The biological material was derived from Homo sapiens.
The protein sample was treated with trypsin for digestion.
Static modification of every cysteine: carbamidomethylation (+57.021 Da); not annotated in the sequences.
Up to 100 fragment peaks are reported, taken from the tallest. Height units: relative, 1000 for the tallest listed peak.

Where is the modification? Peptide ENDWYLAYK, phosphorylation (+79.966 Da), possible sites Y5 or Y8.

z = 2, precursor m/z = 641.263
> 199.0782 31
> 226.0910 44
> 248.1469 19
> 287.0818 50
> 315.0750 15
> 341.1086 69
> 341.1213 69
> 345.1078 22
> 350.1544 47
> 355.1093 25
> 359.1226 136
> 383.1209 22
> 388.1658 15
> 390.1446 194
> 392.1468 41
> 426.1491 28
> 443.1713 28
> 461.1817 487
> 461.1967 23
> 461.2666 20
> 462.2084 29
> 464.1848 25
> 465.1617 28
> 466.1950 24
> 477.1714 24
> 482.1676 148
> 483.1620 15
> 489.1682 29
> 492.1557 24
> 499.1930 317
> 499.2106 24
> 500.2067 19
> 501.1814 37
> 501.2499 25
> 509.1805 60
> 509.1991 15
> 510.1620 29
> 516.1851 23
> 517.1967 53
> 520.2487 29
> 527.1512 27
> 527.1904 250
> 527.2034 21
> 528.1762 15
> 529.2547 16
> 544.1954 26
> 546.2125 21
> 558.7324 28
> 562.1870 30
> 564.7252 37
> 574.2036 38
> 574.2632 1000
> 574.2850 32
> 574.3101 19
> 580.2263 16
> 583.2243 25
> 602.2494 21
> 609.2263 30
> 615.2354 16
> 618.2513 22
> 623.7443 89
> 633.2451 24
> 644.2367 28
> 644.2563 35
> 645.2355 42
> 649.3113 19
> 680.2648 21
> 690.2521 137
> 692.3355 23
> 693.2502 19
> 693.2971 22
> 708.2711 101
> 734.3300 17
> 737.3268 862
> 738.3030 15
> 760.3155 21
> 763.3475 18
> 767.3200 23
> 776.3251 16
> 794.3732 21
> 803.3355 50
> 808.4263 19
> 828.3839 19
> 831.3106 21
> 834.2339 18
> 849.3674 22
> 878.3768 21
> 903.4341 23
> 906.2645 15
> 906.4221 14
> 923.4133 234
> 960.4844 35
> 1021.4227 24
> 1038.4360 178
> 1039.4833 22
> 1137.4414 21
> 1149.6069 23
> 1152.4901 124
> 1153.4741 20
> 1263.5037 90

A modification at Y8 accounts for y2 at 390.1446, y3 at 461.1817 and y4 at 574.2632, whereas one at Y5 does not. With the modification at Y8, the peptide reads ENDWYLAY[Phospho]K.

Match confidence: 0.99
Labelled peaks:
| m/z | ion |
|---|---|
| 390.1446 | y2 |
| 461.1817 | y3 |
| 574.2632 | y4 |
| 737.3268 | y5 |
| 923.4133 | y6 |
| 462.2084 | y6 2+ |
| 1038.4360 | y7 |
| 1152.4901 | y8 |
| 359.1226 | b3 |
| 708.2711 | b5 |
| 443.1713 | y3-H2O |
| 1021.4227 | y7-NH3 |
| 341.1086 | b3-H2O |
| 527.1904 | b4-H2O |
| 528.1762 | b4-NH3 |
| 690.2521 | b5-H2O |
| 803.3355 | b6-H2O |
| 287.0818 | int(AY[Phospho]-CO) |
| 315.0750 | int(AY[Phospho]) |
| 350.1544 | int(WY) |